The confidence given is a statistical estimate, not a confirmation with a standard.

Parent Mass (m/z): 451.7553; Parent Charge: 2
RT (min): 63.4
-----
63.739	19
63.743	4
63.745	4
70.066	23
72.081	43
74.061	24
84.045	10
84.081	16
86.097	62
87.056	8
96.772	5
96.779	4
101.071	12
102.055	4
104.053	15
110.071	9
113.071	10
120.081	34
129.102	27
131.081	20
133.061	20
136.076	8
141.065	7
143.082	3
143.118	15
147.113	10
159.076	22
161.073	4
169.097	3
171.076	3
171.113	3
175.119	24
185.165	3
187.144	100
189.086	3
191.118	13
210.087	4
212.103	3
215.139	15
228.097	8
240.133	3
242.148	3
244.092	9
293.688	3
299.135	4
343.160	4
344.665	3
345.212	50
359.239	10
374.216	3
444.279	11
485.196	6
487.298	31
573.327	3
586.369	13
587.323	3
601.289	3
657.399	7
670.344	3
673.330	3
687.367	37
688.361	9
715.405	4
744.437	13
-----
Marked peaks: 175.119 (y1 +R), 359.239 (y3 +AI), 487.298 (y4 +Q), 586.369 (y5 +V), 293.688 (y5^2), 657.399 (y6 +A), 744.437 (y7 +S), 159.076 (b2 +GT), 141.065 (b2-18), 228.097 (b3-18), 299.135 (b4-18), 131.081 (a2), 72.081 (imm. V), 74.061 (imm. T), 84.045 (imm. Q-17), 86.097 (imm. L/I), 101.071 (imm. Q)
Candidate: GTSAVQAIR, 99%
PTMs: none
Chemical formula: C37H67N13O13
Mass error: -2.3 ppm
Matched intensity: 36%
Measured neutral mass: 901.496 Da
Specificity: one end was not made by the enzyme

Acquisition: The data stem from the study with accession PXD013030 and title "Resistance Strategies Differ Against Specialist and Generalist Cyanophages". Digested with trypsin. Mass spectrometer: Q Exactive. Fragmentation method: HCD.